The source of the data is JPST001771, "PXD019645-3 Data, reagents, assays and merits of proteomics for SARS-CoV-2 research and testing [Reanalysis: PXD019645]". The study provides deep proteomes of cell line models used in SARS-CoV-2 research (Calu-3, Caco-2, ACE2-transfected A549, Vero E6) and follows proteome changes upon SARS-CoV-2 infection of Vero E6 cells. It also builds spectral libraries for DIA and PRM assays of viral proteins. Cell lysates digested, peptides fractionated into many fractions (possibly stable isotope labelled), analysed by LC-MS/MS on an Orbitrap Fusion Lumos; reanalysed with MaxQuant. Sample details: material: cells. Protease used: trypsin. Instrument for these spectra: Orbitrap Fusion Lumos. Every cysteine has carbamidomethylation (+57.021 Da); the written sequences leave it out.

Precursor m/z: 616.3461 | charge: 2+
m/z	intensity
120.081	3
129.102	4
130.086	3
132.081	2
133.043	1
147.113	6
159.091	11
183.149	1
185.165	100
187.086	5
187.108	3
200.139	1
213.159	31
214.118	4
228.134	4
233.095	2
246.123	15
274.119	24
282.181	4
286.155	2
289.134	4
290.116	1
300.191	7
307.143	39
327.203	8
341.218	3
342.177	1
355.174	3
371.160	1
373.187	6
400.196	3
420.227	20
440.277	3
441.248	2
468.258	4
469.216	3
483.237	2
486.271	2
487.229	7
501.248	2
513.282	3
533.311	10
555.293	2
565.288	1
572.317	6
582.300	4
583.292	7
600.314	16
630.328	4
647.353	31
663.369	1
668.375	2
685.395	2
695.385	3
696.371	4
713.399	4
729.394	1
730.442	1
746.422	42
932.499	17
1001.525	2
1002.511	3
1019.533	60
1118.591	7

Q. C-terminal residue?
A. K, that is, lysine.

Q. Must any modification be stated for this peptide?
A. The answer is no.

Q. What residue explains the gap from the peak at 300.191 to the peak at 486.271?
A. Delta = 186.080; match: tryptophan (W) (residue mass 186.079).

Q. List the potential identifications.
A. LVSWVNLICK - 0.99

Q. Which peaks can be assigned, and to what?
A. 129.102 [y1-H2O]; 130.086 [y1-NH3]; 133.043 [immonium C(cam)]; 147.113 [y1]; 159.091 [immonium W]; 185.165 [a2]; 187.108 [VS internal]; 200.139 [NL-CO internal]; 213.159 [b2]; 214.118 [VN internal]; 228.134 [NL internal]; 246.123 [SW-CO internal]; 274.119 [SW internal]; 282.181 [b3-H2O]; 286.155 [WV internal]; 289.134 [y2-H2O]; 290.116 [y2-NH3]; 300.191 [b3]; 307.143 [y2]; 327.203 [VNL internal]; 341.218 [NLI internal]; 355.174 [VSW-H2O internal]; 373.187 [VSW internal]; 400.196 [WVN internal]; 420.227 [y3]; 468.258 [b4-H2O]; 486.271 [b4]; 487.229 [SWVN internal]; 501.248 [NLIC internal]; 513.282 [WVNL internal]; 533.311 [y4]; 630.328 [y5-NH3]; 647.353 [y5]; 729.394 [y6-NH3]; 746.422 [y6]; 932.499 [y7]; 1001.525 [y8-H2O]; 1002.511 [y8-NH3]; 1019.533 [y8]; 1118.591 [y9]

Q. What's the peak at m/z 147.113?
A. For m/z 147.113, the assignment is y1: the last residue (K), charge 1+.

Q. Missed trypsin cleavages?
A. Missed sites: 0.

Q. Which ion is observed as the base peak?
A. Peak at m/z 185.165, assigned a2: the first 2 residues (LV), charge 1+, minus CO.

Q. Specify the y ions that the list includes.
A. y1, y2, y3, y4, y5, y6, y7, y8 and y9.